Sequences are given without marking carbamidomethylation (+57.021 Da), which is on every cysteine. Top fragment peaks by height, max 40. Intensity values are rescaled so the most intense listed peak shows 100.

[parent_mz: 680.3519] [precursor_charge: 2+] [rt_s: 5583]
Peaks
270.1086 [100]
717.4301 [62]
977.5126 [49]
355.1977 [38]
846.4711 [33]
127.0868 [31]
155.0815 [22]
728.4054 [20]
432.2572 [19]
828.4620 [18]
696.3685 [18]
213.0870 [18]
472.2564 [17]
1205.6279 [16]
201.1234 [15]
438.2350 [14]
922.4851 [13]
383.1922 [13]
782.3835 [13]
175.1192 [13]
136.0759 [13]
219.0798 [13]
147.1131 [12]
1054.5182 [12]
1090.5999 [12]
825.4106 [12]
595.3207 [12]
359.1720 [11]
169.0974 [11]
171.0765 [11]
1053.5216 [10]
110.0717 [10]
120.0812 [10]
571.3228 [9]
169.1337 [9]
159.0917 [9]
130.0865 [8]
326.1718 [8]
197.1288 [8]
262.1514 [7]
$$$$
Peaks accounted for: 147.1131 y1 +K; 717.4301 y6; 846.4711 y7 +E; 977.5126 y8 +M; 1090.5999 y9 +L; 1205.6279 y10 +D; 155.0815 b2 +GP; 270.1086 b3 +D; 383.1922 b4 +L; 130.0865 y1-NH3; 828.4620 y7-H2O; 127.0868 a2; 355.1977 a4; 213.0870 int(PD); 326.1718 int(PDL); 359.1720 int(PFN); 472.2564 int(PFNL); 571.3228 int(PFNLV); 120.0812 immonium F
Proposed peptides:
#1 GPDLMEPFNLVK	0.99
Chemical formula: C62H98N14O18S; Error: -0.9 ppm; Matched intensity: 65%; Bonds covered: 6 of 11; Protein: TonB-dependent receptor (EHO51_18565, A0A3G8MAD8); Neutral mass: 1358.689 Da; Order taken from the database: G1-P2, P7-V11

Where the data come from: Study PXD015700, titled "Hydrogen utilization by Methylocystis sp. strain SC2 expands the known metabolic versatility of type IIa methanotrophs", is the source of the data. Origin (species): Methylocystis hydrogenophila. Sample details: strain: SC2; material: cells. Enzyme: trypsin. Instrument for these spectra: Q Exactive.